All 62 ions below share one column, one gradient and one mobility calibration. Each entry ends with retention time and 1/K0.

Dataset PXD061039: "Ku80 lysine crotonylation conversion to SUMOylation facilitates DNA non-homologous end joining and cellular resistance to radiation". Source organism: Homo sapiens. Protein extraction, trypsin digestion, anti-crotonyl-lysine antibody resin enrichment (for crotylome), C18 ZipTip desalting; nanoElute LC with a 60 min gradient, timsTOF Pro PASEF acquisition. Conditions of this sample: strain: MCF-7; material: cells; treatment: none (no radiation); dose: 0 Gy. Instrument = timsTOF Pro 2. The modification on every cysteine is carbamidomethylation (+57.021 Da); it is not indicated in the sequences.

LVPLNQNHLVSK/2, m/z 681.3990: 18.1 min, 1/K0 1.015
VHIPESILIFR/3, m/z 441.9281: 56.6 min, 1/K0 0.779
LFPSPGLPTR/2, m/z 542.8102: 37.2 min, 1/K0 0.878
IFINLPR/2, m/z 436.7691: 42.1 min, 1/K0 0.797
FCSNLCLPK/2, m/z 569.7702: 29.5 min, 1/K0 0.904
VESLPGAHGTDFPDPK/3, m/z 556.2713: 25.7 min, 1/K0 0.876
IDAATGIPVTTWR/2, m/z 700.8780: 46.0 min, 1/K0 0.975
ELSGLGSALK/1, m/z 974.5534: 26.1 min, 1/K0 1.153
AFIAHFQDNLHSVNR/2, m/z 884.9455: 25.7 min, 1/K0 1.157
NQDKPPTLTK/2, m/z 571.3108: 5.0 min, 1/K0 0.910
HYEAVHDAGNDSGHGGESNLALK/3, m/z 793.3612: 8.0 min, 1/K0 0.949
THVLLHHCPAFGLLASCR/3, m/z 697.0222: 28.4 min, 1/K0 0.908
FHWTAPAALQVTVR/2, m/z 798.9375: 49.0 min, 1/K0 1.075
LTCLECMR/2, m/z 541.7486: 18.2 min, 1/K0 0.876
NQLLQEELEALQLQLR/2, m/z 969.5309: 80.5 min, 1/K0 1.179
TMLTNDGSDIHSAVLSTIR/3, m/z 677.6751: 45.0 min, 1/K0 0.893
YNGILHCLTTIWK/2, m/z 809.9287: 61.2 min, 1/K0 1.104
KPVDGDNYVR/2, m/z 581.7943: 5.6 min, 1/K0 0.927
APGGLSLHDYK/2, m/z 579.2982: 13.4 min, 1/K0 0.936
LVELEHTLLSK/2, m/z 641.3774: 34.4 min, 1/K0 0.978
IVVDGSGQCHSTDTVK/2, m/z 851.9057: 7.6 min, 1/K0 1.116
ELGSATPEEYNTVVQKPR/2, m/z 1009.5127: 23.7 min, 1/K0 1.203
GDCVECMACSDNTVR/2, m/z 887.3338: 17.2 min, 1/K0 1.081
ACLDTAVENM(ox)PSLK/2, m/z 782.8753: 26.3 min, 1/K0 1.068
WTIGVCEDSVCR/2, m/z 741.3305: 37.3 min, 1/K0 1.014
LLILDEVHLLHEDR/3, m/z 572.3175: 58.4 min, 1/K0 0.886
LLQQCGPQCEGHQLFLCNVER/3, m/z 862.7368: 39.0 min, 1/K0 0.979
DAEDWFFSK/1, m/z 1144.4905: 54.8 min, 1/K0 0.837
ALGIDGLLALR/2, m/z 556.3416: 69.7 min, 1/K0 0.918
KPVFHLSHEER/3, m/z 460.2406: 4.3 min, 1/K0 0.800
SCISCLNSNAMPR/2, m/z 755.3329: 23.8 min, 1/K0 1.011
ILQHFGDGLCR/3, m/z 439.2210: 21.2 min, 1/K0 0.763
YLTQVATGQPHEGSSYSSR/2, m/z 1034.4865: 13.3 min, 1/K0 1.154
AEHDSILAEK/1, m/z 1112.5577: 6.5 min, 1/K0 1.142
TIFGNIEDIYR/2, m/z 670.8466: 58.6 min, 1/K0 0.975
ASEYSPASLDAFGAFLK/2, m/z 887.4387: 75.6 min, 1/K0 1.137
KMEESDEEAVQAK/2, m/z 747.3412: 5.7 min, 1/K0 1.041
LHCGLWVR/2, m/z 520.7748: 16.7 min, 1/K0 0.873
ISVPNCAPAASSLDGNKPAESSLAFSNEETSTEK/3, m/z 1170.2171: 43.6 min, 1/K0 1.099
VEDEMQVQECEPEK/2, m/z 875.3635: 15.4 min, 1/K0 1.070
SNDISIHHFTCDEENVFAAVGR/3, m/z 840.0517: 49.3 min, 1/K0 0.967
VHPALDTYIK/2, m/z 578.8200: 20.3 min, 1/K0 0.923
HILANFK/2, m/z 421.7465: 10.2 min, 1/K0 0.839
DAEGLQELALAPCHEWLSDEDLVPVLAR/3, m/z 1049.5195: 82.8 min, 1/K0 1.107
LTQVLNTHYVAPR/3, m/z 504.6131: 23.1 min, 1/K0 0.873
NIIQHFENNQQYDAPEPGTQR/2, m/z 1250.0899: 30.5 min, 1/K0 1.271
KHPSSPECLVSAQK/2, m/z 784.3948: 6.5 min, 1/K0 1.033
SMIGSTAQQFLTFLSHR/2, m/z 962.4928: 78.6 min, 1/K0 1.242
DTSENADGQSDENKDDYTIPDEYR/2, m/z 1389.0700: 26.6 min, 1/K0 1.285
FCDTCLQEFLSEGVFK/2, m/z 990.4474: 79.1 min, 1/K0 1.175
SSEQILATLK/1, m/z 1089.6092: 29.7 min, 1/K0 1.194
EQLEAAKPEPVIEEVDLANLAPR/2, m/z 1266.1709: 63.2 min, 1/K0 1.314
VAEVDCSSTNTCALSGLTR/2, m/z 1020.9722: 33.1 min, 1/K0 1.172
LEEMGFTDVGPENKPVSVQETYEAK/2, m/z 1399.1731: 43.9 min, 1/K0 1.344
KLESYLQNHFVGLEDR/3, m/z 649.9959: 37.5 min, 1/K0 0.888
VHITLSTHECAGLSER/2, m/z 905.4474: 18.7 min, 1/K0 1.150
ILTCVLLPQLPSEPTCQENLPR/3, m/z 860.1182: 72.4 min, 1/K0 0.982
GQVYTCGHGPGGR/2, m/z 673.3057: 2.7 min, 1/K0 0.968
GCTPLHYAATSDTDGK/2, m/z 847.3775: 10.3 min, 1/K0 1.069
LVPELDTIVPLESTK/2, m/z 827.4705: 67.7 min, 1/K0 1.089
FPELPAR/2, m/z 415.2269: 25.5 min, 1/K0 0.803
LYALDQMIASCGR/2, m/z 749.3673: 51.5 min, 1/K0 1.031